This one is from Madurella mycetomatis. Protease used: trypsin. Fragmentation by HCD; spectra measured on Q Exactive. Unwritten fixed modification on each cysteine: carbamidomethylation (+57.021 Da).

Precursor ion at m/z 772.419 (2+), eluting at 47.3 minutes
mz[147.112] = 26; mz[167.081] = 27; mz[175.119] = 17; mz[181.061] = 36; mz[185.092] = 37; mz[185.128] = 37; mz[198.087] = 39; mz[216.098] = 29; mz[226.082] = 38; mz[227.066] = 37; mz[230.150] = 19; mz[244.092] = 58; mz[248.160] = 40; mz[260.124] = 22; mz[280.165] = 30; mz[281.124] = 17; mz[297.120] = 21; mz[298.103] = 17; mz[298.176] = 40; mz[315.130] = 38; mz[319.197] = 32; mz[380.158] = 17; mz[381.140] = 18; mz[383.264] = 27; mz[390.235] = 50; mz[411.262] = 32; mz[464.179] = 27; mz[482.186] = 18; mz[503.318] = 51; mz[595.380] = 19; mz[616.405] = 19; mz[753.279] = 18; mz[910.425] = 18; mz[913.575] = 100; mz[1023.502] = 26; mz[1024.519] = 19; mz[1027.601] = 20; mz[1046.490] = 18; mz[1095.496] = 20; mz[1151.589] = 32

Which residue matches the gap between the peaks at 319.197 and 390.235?
The gap amounts to 71.038; the matching residue is alanine (A) at residue mass 71.037.

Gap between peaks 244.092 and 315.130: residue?
A gap of 71.038 fits alanine (A), residue mass 71.037.

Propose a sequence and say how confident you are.
QDATTNPSLILAATK, 0.99

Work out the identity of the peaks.
y1 (147.11) | internal-PS-H2O (167.08) | internal-PS (185.09) | internal-LA (185.13) | a2 (216.10) | b2-H2O (226.08) | b2-NH3 (227.07) | y2-H2O (230.15) | b2 (244.09) | y2 (248.16) | internal-PSL-H2O (280.17) | b3-H2O (297.12) | b3-NH3 (298.10) | internal-PSL (298.18) | b3 (315.13) | y3 (319.20) | y4 (390.24) | internal-PSLI (411.26) | y5 (503.32) | internal-PSLILA (595.38) | y6 (616.41) | b9-H2O (910.43) | y9 (913.58) | b10-H2O (1023.50) | y10 (1027.60)

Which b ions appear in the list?
b2 and b3.

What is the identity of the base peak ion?
m/z 913.575 = y9; the last 9 residues (PSLILAATK), charge 1+.

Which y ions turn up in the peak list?
y1, y2, y3, y4, y5, y6, y9 and y10.

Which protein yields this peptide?
Transaldolase (MMYC01_207653, A0A175VW03), residues 31 to 45.